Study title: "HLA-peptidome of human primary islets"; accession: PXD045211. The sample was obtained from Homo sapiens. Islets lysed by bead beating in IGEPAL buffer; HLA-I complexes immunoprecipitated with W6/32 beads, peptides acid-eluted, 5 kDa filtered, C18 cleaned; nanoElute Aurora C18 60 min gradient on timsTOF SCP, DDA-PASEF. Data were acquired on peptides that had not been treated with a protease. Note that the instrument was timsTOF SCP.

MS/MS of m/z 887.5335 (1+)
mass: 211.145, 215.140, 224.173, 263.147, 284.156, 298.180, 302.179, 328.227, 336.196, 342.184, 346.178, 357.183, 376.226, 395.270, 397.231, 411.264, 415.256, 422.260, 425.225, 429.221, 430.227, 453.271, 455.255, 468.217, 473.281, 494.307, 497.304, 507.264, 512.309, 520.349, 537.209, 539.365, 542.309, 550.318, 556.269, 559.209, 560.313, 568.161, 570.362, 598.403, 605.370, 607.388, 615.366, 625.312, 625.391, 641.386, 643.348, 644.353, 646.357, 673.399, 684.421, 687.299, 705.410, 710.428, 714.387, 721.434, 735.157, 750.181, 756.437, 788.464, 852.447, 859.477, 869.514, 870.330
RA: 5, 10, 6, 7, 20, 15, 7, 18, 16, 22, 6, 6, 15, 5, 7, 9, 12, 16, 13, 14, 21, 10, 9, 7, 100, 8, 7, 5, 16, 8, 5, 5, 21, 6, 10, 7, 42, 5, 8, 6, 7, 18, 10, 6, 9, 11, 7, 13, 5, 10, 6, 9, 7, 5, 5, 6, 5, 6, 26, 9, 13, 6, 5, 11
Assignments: 263.147 (y(2)); 376.226 (y(3)); 473.281 (y(4)); 560.313 (y(5)); 673.399 (y(6)); 215.140 (b(2)); 328.227 (b(3)); 415.256 (b(4)); 512.309 (b(5)); 625.391 (b(6)); 756.437 (b(7)); 542.309 (y(5)-18); 607.388 (b(6)-18); 869.514 (precursor-18); 211.145 (internal PL); 298.180 (internal ISP); 342.184 (internal PLM); 411.264 (internal LISP); 429.221 (internal SPLM)
ID: TLISPLML, probability 0.95
Calculated monoisotopic mass: 886.5198 Da | Matched intensity: 50% | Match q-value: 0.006 | Protein match: Lysine-specific demethylase 4A (KDM4A, O75164) | Protein positions: 243-250 | Protein's organism: Homo sapiens | Observed mass: 886.526 Da